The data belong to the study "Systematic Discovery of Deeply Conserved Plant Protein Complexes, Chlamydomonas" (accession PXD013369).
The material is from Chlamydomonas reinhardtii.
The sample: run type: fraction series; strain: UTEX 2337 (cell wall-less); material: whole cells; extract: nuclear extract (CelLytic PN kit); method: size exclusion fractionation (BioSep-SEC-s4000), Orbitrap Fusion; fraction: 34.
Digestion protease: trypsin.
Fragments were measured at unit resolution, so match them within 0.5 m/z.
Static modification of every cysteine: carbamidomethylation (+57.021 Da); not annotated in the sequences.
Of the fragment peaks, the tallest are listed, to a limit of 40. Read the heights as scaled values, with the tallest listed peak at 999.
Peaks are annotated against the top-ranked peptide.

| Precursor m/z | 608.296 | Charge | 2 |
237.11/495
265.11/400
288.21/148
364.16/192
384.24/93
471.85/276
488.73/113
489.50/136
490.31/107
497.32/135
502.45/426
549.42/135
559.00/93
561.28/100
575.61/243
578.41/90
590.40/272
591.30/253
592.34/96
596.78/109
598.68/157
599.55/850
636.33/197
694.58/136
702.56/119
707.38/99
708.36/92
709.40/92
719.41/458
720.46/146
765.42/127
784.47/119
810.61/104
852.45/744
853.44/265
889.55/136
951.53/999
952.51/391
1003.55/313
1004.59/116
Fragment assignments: 549.42 (y5), 636.33 (y6), 765.42 (y7), 852.45 (y8), 951.53 (y9), 265.11 (b2), 364.16 (b3), 237.11 (a2), 599.55 (prec-H2O++), 853.44 (y8 isotope), 952.51 (y9 isotope)
Top hit: TYVSESGMTLK (prob. 99%)
Formula: C52H86N12O19S | Theoretical neutral mass: 1214.5853 Da | Share of listed intensity explained: 50% | Bond coverage: 5 of 10 | Organism: Chlamydomonas reinhardtii